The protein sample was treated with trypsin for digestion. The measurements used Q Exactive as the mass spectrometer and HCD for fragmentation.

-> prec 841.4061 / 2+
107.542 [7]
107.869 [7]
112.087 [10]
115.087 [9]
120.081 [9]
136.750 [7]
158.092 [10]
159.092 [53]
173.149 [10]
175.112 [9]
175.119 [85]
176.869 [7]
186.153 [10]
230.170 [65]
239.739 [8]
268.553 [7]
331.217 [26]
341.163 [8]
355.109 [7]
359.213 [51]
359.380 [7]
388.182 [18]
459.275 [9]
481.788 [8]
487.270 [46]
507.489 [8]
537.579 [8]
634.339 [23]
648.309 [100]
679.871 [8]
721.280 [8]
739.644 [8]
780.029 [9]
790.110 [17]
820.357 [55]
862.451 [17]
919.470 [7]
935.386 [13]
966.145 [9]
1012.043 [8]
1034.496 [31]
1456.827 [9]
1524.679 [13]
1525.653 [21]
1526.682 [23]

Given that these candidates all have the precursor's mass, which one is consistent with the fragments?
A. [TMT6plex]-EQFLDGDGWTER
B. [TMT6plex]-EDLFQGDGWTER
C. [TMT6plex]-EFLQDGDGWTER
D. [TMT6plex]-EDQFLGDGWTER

Option A: [TMT6plex]-EQFLDGDGWTER.

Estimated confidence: 99%
Ions assigned: 175.119 y1 +R, 648.309 y5, 820.357 y7 +GD, 935.386 y8 +D, 359.213 b1 +[TMT6plex]-E, 487.270 b2 +Q, 634.339 b3 +F, 862.451 b5 +LD, 919.470 b6 +G, 1034.496 b7 +D, 158.092 y1-NH3, 388.182 y3-NH3, 331.217 a1, 459.275 a2, 112.087 R-NH3 immonium, 120.081 F immonium, 159.092 W immonium, 230.170 cleaved tag